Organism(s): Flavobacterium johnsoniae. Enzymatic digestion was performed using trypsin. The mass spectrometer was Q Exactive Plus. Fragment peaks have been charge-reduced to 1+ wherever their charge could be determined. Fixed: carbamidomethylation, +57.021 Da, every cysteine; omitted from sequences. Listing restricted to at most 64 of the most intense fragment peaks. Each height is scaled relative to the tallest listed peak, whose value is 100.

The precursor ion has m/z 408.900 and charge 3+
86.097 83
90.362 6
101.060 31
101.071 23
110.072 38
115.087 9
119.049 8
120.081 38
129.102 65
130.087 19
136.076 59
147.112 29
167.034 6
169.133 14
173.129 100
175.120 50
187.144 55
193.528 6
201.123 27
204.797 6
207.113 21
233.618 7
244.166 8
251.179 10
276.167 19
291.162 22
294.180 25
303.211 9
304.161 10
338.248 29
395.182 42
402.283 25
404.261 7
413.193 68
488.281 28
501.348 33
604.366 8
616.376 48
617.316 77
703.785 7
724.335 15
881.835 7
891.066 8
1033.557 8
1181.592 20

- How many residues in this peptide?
  Length: 10 residues.

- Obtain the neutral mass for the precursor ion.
  It comes to 1223.678 Da, via (m/z − 1.00728) × 3.

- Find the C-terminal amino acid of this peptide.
  R, that is, arginine.

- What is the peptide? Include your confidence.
  HFQPVDVVKR (99%)

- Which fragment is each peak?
  413.19 b3 | 175.12 y1 | 616.38 y5 | 395.18 b3-H2O | 110.07 imm. H | 120.08 imm. F | 501.35 y4 | 402.28 y3 | 101.07 imm. Q | 724.34 b6 | 251.18 y4++ | 303.21 y2 | 1033.56 b9-NH3

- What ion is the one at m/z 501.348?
  m/z 501.348 is assigned as y4, that is, the last 4 residues (VVKR), charge 1+.